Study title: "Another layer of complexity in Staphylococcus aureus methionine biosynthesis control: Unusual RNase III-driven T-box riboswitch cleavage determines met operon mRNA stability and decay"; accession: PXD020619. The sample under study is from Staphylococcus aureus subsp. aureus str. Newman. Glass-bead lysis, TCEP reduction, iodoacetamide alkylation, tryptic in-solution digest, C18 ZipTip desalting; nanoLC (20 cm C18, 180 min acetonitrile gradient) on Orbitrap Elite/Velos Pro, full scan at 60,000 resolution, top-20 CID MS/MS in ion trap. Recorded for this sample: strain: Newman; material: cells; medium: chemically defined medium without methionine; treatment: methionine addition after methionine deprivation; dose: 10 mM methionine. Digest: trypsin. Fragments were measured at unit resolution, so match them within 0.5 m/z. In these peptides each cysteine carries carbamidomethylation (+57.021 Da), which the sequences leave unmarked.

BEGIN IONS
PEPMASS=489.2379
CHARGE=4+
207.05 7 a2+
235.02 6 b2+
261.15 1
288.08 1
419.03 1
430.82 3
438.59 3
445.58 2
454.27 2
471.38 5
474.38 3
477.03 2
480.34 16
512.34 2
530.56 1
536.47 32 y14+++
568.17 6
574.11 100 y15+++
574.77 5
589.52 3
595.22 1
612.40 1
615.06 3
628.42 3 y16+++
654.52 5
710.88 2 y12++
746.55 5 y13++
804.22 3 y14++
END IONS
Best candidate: AYIDAINNDKTSYSHNK [confident]
Modified residues: none; Chemical formula: C84H128N24O30; Theoretical neutral mass: 1952.9228 Da; Mass error: -0.2 ppm; Explained intensity: 70%; Bond coverage: 5 of 16; From protein: Aminotransferase (NWMN_0919, A0A0H3K7A7); Location: 49-65; Organism: Staphylococcus aureus; Residues whose order the peaks leave open: I6-K17